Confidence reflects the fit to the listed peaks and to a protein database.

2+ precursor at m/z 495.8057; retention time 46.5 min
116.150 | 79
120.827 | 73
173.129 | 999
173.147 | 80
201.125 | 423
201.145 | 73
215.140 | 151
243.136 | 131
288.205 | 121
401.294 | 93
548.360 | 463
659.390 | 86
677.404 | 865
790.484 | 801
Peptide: SLLEFIRL
Posterior probability: 0.99
Error: +5.9 ppm
Backbone bonds with an ion: 5 of 7
Order taken from the database: S1-L2, R7-L8
Annotation: 288.205 [y2], 401.294 [y3], 548.360 [y4], 677.404 [y5], 790.484 [y6], 201.125 [b2], 659.390 [y5-H2O], 173.129 [a2], 215.140 [int(LE-CO)], 243.136 [int(LE)]

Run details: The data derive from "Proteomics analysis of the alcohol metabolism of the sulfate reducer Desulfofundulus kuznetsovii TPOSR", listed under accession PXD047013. Origin (species): Desulfofundulus sp. TPOSR. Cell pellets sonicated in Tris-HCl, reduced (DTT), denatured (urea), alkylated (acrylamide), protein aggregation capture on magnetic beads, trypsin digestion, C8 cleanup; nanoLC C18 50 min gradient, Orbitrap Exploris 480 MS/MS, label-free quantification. Enzyme used for proteolysis: trypsin. Tandem mass spectra were obtained on Orbitrap Exploris 480 by means of HCD fragmentation.